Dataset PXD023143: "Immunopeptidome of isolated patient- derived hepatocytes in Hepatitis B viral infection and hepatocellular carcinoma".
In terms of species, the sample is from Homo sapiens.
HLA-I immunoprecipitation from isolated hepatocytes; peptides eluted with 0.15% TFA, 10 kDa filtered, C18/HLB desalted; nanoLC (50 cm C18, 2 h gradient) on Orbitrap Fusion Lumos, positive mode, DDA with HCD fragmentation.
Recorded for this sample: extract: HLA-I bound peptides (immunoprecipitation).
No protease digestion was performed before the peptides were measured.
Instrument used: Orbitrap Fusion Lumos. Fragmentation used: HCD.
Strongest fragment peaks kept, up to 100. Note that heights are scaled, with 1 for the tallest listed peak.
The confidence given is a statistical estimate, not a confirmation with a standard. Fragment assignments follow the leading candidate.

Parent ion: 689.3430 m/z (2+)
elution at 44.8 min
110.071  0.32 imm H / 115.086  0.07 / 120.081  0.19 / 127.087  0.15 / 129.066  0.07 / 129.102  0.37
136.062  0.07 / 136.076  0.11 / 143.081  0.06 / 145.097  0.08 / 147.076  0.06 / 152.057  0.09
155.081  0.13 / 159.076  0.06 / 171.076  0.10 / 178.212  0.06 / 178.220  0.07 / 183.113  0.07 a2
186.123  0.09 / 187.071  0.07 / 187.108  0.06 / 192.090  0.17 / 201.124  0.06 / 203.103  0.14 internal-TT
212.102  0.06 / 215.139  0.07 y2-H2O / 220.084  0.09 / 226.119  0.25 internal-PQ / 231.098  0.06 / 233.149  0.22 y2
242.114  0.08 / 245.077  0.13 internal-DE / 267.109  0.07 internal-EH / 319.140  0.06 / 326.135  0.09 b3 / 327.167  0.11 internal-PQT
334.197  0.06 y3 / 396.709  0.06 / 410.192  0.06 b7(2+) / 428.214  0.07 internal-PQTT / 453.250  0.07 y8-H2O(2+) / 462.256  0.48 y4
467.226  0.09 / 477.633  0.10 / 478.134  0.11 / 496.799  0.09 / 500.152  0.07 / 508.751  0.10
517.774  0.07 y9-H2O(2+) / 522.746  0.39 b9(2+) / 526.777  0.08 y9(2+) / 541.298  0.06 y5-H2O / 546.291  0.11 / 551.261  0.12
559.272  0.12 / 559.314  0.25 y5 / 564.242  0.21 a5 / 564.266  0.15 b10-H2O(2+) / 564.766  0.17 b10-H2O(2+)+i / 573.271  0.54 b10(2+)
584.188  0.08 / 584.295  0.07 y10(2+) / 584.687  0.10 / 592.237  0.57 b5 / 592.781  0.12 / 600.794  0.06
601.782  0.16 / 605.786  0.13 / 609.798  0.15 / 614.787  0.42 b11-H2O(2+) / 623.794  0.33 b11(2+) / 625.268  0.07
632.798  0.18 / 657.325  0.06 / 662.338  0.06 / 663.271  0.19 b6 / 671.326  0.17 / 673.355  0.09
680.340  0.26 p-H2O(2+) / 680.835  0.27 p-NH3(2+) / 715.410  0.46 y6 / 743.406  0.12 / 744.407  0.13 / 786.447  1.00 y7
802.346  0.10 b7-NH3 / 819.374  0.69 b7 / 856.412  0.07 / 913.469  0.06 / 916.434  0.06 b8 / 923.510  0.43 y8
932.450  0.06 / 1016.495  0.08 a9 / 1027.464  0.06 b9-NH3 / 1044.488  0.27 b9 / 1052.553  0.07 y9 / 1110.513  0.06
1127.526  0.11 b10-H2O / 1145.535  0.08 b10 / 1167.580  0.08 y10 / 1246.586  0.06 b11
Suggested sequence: (-17.03)-QVDEHARPQTTL 99%
Mods: cyclisation to pyroglutamate on the N-terminus | Theoretical neutral mass: 1376.6684 Da | Error: +2.2 ppm | Share of listed intensity explained: 64% | Cleavages seen: 10 of 11 | Neutral mass: 1376.671 Da | Order taken from the database: Q1-V2